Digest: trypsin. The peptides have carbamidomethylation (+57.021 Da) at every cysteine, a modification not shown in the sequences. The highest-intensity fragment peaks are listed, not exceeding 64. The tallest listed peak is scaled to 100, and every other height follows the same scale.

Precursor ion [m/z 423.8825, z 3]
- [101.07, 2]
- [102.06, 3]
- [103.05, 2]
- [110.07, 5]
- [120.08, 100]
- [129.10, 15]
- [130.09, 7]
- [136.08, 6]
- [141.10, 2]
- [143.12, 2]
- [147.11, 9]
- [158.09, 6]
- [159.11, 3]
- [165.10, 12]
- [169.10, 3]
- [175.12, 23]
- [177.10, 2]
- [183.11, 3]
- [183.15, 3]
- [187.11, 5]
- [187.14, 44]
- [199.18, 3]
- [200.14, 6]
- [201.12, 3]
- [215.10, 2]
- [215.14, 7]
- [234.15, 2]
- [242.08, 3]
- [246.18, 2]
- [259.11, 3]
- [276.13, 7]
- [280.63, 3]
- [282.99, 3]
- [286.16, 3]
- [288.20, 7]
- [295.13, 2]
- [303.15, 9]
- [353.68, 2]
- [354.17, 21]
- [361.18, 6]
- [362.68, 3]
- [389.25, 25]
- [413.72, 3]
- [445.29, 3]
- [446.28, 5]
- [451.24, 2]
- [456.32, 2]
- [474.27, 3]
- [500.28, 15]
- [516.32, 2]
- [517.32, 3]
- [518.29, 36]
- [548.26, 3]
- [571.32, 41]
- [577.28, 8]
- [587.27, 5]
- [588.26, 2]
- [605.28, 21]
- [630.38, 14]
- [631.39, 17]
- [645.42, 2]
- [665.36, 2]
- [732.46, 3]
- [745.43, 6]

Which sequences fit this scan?
1. YRGGNGFETLR: almost certain

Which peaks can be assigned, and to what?
102.06 = imm E; 120.08 = imm F; 136.08 = imm Y; 158.09 = y1-NH3; 175.12 = y1; 187.14 = int. TL-CO; 215.14 = int. TL; 288.20 = y2; 303.15 = b6++; 389.25 = y3; 500.28 = y4-H2O; 518.29 = y4; 548.26 = b5; 577.28 = a6; 587.27 = b6-H2O; 588.26 = b6-NH3; 605.28 = b6; 665.36 = y5

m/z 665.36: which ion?
It is y5 at m/z 665.36: the last 5 residues (FETLR), charge 1+.

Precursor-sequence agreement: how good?
Against the calculated m/z of 423.8827, the error is -0.4 ppm.